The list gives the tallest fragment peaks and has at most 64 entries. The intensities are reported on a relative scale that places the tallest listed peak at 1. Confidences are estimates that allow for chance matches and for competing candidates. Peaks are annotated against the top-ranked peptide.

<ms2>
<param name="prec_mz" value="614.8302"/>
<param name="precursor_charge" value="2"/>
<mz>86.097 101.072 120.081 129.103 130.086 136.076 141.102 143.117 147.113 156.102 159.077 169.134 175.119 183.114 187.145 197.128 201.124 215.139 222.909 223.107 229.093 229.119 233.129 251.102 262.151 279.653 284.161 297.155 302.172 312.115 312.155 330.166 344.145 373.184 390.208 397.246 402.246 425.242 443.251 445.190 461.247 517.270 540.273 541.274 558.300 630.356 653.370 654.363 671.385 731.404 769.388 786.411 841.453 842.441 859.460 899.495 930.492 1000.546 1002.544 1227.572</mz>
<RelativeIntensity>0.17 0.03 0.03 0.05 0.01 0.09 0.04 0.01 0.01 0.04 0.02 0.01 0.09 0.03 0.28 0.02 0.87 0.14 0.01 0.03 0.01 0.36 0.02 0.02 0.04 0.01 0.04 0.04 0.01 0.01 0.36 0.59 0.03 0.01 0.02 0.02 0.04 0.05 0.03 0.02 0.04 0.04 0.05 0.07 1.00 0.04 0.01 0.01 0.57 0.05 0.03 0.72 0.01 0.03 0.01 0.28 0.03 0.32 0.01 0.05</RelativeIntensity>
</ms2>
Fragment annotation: {"175.119": "y1", "262.151": "y2", "390.208": "y3", "461.247": "y4", "558.300": "y5", "279.653": "y5++", "671.385": "y6", "786.411": "y7", "899.495": "y8", "1000.546": "y9", "229.119": "b2", "330.166": "b3", "443.251": "b4", "373.184": "y3-NH3", "541.274": "y5-NH3", "653.370": "y6-H2O", "654.363": "y6-NH3", "769.388": "y7-NH3", "312.155": "b3-H2O", "425.242": "b4-H2O", "201.124": "a2", "302.172": "a3", "187.145": "IT-CO internal", "197.128": "IT-H2O internal", "215.139": "IT internal", "297.155": "PAQ internal", "86.097": "Imm-L/I", "101.072": "Imm-Q"}
Proposed sequence: DITLDLPAQSR
Reliability: very high
Other possibilities: none
Modifications: none | Calculated monoisotopic mass: 1227.6459 Da | Precursor error: -0.1 ppm | Bond coverage: 9 of 10 | Residues whose order the peaks leave open: D1-I2

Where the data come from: The sample was sourced from Verticillium dahliae JR2. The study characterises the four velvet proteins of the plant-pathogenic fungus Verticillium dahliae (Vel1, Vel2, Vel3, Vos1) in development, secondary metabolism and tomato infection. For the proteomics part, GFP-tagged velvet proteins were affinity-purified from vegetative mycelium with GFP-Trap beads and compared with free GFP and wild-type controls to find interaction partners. Sample conditions: strain: JR2; material: mycelium; medium: potato dextrose medium; time: 72 h growth; extract: GFP-Trap affinity pull-down. Proteins were subjected to digestion with trypsin. Mass spectrometer used: Q Exactive HF. Fragments with a clear isotope pattern were recalculated as singly charged ions.